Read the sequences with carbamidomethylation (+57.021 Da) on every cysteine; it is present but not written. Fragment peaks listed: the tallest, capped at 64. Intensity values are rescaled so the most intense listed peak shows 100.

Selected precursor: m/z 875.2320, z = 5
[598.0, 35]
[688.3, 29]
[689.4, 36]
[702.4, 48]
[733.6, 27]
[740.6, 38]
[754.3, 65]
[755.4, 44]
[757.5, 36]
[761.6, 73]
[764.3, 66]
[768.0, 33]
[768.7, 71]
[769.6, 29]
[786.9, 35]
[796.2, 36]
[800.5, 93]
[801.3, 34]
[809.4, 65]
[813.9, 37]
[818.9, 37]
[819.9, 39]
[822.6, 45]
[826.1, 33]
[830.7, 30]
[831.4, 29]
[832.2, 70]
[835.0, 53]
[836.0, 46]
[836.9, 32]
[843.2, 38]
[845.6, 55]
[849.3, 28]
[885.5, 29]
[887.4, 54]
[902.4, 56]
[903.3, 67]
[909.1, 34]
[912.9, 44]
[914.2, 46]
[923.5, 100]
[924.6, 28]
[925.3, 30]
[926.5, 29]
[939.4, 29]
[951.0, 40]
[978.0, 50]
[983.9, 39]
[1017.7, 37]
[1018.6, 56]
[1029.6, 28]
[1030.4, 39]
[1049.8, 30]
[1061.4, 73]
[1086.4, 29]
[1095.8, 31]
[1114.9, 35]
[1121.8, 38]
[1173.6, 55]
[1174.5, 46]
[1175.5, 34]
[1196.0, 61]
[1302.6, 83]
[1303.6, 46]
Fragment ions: 689.4 = y6, 923.5 = y8 +AY, 1086.4 = y9 +Y, 1173.6 = y10 +S, 1302.6 = y11 +E, 702.4 = b6, 902.4 = b8 +AE, 1030.4 = b9 +K, 761.6 = b13++, 818.9 = b14++ +D, 924.6 = y8 iso1, 1174.5 = y10 iso1, 1303.6 = y11 iso1
Possible identities:
1. DRMVAEAEKYKAEDEAESGRIQAKNHLESYAYSLRNSL - 90%
Mods: none
Formula: C186H295N55O65S
Monoisotopic mass: 4371.1190 Da
Error: +1.1 ppm
Matched intensity: 24%
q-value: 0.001
Source protein: Probable heat shock protein ssa2 (ssa2, O59855)
Residues: 514-551
Protein's organism: Schizosaccharomyces pombe
Residues the ladder does not order: D1-E6, A7-E8, Y10-E13, E15-L27, A31-Y32, S33-L38

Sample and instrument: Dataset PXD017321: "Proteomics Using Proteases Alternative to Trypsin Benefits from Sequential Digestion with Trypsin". The biological material was derived from Schizosaccharomyces pombe OY26. Sample details: strain: oy26; material: whole cell lysate; extract: in-gel digest with AspN. Enzymatic digestion was performed using Asp-N. The spectra come from LTQ Orbitrap Elite, and fragmentation was by CID. MS2 resolution: low (0.5 m/z tolerance).